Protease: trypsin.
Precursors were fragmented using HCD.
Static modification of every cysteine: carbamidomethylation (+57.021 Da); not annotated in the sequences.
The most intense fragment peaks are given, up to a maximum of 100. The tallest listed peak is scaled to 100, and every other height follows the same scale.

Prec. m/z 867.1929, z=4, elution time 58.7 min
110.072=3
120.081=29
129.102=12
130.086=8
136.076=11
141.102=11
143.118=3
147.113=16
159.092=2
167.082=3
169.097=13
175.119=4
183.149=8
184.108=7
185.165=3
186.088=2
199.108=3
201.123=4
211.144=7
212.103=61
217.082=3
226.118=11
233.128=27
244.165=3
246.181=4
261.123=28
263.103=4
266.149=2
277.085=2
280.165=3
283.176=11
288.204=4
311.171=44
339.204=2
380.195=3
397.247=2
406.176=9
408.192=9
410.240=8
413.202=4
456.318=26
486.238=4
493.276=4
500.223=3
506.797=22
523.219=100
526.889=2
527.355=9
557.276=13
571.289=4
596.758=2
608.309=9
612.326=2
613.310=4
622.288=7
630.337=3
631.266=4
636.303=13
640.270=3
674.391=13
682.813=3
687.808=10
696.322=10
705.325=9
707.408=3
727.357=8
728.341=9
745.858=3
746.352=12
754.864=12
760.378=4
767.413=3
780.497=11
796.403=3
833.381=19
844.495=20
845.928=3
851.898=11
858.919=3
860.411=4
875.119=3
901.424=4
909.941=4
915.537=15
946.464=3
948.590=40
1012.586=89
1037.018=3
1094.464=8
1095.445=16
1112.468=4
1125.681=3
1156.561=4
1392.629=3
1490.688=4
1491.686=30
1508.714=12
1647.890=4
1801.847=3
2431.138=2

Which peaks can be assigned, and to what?
110.072,H immonium
120.081,F immonium
129.102,y1-H2O
130.086,y1-NH3
136.076,Y immonium
141.102,int(PA-CO)
147.113,y1
169.097,int(PA)
183.149,int(LP-CO)
184.108,int(PN-CO)
186.088,b2
201.123,int(SL)
211.144,int(LP)
212.103,int(PN)
226.118,int(PAG)
233.128,int(PY-CO)
246.181,y2
261.123,int(PY)
263.103,int(FD)
311.171,int(VPN)
339.204,int(LPAG)
380.195,b4
397.247,int(PSLV)
408.192,int(PYF)
410.240,int(VPNV)
413.202,int(DPSL)
456.318,y4
486.238,int(PAGLM(ox))
500.223,b5-NH3
506.797,y10 2+
523.219,int(PYFD)
527.355,y5
557.276,int(PAGLM(ox)A)
571.289,int(PNVPY)
596.758,b11-NH3 2+
612.326,b6-H2O
613.310,b6-NH3
630.337,b6
636.303,int(PYFDL)
640.270,b12-NH3 2+
674.391,y6
696.322,b13-H2O 2+
705.325,b13 2+
727.357,b7-H2O
728.341,b7-NH3
745.858,b14-H2O 2+
746.352,b14-NH3 2+
754.864,b14 2+
767.413,y14-NH3 2+
780.497,y8-CH4SO
844.495,y8
851.898,b16-NH3 2+
860.411,b16 2+
901.424,b17-NH3 2+
909.941,b17 2+
915.537,y9
948.590,y10-CH4SO
1012.586,y10
1094.464,b10-H2O
1095.445,b10-NH3
1112.468,b10
1125.681,y11
1392.629,b13-NH3
1490.688,b14-H2O
1491.686,b14-NH3
1508.714,b14
1647.890,y15
1801.847,b17-NH3

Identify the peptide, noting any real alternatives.
- QGPPHIN(deam)HDDPSLVPNVPYFDLPAGLM(ox)APLVK: confident, 98%

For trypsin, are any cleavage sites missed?
The peptide contains none.

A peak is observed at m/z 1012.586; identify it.
At m/z 1012.586: y10, corresponding to the last 10 residues (PAGLMAPLVK), charge 1+.

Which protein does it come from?
Calcium homeostasis endoplasmic reticulum protein (CHERP, Q8IWX8, Homo sapiens), residues 629 to 660.